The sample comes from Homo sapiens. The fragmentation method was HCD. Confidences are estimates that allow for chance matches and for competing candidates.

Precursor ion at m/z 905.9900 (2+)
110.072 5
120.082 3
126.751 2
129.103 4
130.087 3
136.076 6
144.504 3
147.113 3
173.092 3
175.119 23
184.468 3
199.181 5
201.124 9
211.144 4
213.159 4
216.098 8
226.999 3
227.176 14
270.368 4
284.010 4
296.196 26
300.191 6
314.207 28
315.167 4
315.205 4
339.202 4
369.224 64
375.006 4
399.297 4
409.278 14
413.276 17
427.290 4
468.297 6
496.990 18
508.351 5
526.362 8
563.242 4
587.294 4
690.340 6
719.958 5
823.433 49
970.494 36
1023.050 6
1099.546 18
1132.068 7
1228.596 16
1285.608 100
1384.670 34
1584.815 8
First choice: ILSLVGEEFPEEVPPR (highly likely)
Modified residues: none
Formula: C83H131N19O26
Precursor mass error: +7.8 ppm
Matched intensity: 81%
Cleavages seen: 11 of 15
Protein match: Mitochondrial Rho GTPase 2 (RHOT2, Q8IXI1)
Organism: Homo sapiens
Order taken from the database: P10-E12
Peak labels:
y1 175.119
y3 369.224
y4 468.297
y7 823.433
y8 970.494
y9 1099.546
y10 1228.596
y11 1285.608
y12 1384.670
y14 1584.815
b2 227.176
b3 314.207
b4 427.290
b5 526.362
b3-H2O 296.196
b4-H2O 409.278
b5-H2O 508.351
a2 199.181
a4 399.297
internal LS 201.124
internal LV 213.159
internal SLV 300.191
internal LSLV 413.276
imm(F) 120.082